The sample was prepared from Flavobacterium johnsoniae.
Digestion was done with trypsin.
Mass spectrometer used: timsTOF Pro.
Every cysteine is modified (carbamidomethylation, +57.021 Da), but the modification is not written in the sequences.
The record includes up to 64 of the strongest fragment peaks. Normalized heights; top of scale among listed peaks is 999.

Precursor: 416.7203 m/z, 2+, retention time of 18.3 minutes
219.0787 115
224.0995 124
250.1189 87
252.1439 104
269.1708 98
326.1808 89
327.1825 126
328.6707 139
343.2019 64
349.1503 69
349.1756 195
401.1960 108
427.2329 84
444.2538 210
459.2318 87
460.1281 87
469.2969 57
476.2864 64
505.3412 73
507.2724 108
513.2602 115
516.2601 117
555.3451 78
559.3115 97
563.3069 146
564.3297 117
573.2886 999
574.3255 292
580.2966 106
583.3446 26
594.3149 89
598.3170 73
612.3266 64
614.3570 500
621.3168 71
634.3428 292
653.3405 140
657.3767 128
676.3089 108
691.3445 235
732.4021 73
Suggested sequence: AM[Oxidation]GLAPTR
Probability correct: 0.90
Alternative assignments: none close
Elemental formula: C34H61N11O11S | Theoretical neutral mass: 831.4273 Da | Share of listed intensity explained: 15% | Bond coverage: 2 of 7 | Precursor neutral mass: 831.426 Da | Order not shown by the fragments: A1-M2, G3-L4, A5-R8
Fragment ions:
mz,ion
219.0787,b2
427.2329,y4-NH3
444.2538,y4
614.3570,y6